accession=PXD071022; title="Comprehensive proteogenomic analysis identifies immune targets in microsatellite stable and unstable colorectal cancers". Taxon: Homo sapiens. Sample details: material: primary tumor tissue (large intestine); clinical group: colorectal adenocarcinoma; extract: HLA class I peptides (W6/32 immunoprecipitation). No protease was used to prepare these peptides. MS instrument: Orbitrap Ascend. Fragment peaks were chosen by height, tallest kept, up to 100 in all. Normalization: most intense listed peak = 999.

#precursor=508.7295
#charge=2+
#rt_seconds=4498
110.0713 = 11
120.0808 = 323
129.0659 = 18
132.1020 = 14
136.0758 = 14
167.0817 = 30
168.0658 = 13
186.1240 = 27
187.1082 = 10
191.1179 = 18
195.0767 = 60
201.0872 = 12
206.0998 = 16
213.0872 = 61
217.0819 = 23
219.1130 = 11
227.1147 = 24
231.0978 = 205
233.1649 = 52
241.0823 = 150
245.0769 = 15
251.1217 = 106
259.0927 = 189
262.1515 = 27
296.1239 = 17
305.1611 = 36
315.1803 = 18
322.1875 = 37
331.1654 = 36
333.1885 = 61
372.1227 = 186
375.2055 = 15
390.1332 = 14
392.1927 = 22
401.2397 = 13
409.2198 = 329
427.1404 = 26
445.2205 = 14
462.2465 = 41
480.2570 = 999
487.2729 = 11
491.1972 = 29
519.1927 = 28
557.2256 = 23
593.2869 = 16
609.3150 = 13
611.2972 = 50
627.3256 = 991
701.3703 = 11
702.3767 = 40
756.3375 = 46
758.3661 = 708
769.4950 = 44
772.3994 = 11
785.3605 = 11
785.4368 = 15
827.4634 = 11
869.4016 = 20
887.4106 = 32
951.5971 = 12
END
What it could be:
1. EEMFASRF (99%)
Chemical formula: C45H65N11O14S | Calculated monoisotopic mass: 1015.4433 Da | Precursor neutral mass: 1015.444 Da | Stretches of unproven order: R7-F8
Fragment annotation:
  120.0808 immonium F
  191.1179 FA-CO internal
  219.1130 FA internal
  231.0978 a2
  241.0823 b2-H2O
  259.0927 b2
  305.1611 y2-NH3
  315.1803 ASR internal
  322.1875 y2
  372.1227 b3-H2O
  390.1332 b3
  392.1927 y3-NH3
  409.2198 y3
  462.2465 y4-H2O
  480.2570 y4
  519.1927 b4-H2O
  609.3150 y5-H2O
  627.3256 y5
  758.3661 y6
  869.4016 y7-H2O
  887.4106 y7